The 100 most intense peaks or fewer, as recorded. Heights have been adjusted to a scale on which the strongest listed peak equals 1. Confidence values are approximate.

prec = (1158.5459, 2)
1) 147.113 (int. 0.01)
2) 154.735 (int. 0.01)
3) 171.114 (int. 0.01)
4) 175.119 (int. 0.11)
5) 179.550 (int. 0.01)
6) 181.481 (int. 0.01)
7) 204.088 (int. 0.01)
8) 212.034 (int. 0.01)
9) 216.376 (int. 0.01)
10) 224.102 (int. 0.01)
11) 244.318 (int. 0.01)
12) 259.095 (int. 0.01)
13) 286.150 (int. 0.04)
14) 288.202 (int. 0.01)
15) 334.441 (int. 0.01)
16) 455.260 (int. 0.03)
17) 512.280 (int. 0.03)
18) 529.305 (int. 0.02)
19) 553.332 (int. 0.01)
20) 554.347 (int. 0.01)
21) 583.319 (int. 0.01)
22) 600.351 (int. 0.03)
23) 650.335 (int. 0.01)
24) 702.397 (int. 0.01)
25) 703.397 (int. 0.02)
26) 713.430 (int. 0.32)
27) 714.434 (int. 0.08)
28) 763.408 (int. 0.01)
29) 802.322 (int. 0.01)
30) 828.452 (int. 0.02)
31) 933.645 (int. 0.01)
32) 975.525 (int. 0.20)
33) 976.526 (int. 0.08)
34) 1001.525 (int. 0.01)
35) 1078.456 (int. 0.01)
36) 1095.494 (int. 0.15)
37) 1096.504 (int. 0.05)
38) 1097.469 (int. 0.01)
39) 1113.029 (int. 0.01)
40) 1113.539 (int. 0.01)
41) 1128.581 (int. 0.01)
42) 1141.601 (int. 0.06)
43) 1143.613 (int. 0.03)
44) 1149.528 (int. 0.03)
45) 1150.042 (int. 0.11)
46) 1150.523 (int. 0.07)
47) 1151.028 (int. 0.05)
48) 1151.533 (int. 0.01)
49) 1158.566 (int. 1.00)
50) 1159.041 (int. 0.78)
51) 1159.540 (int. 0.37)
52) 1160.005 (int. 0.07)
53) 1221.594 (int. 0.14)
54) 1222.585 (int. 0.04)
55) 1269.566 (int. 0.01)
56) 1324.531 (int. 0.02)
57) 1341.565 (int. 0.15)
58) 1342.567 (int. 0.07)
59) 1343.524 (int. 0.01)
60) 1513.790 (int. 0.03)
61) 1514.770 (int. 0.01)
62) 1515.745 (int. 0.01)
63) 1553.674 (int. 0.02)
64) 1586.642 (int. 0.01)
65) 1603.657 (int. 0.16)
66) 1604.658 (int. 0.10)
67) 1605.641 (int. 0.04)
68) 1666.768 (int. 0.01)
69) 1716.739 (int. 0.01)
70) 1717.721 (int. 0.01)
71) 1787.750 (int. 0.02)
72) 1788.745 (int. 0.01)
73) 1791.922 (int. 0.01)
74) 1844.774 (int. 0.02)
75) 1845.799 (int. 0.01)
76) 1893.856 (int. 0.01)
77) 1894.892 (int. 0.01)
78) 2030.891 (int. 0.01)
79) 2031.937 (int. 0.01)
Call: REHINLGC[+57.0215]DMDFDIAGPSIR (0.99)
Formula: C97H154N30O32S2 | Calculated mass: 2315.0787 Da | Mass error: -0.6 ppm | Bonds covered: 13 of 19 | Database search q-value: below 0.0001 | Source protein: Non-selective voltage-gated ion channel VDAC1 (VDAC1, P21796) | Residues the ladder does not order: R1-E2, I4-N5, G7-D9, M10-D11, P17-S18
What each peak is:
| m/z | ion |
|---|---|
| 171.114 | int(LG) |
| 175.119 | y1 |
| 286.150 | b2 |
| 288.202 | y2 |
| 455.260 | y4-NH3 |
| 512.280 | y5-NH3 |
| 529.305 | y5 |
| 583.319 | y6-NH3 |
| 600.351 | y6 |
| 650.335 | b5 |
| 713.430 | y7 |
| 714.434 | y7 M+1 |
| 763.408 | b6 |
| 802.322 | b13(2+) |
| 828.452 | y8 |
| 975.525 | y9 |
| 976.526 | y9 M+1 |
| 1078.456 | b9-NH3 |
| 1095.494 | b9 |
| 1096.504 | b9 M+1 |
| 1149.528 | precursor-H2O(2+) |
| 1150.042 | precursor-NH3(2+) |
| 1221.594 | y11 |
| 1324.531 | b11-NH3 |
| 1341.565 | b11 |
| 1342.567 | b11 M+1 |
| 1553.674 | y14 |
| 1586.642 | b13-NH3 |
| 1603.657 | b13 |
| 1604.658 | b13 M+1 |
| 1666.768 | y15 |
| 1716.739 | b14 |
| 1787.750 | b15 |
| 1788.745 | b15 M+1 |
| 1844.774 | b16 |
| 1893.856 | y17 |

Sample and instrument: Species sampled: Homo sapiens. Conditions of this sample: material: primary meningeal cells; extract: tryptic digest, total proteome. The proteins had been digested by trypsin. Analysis was carried out on Q Exactive HF.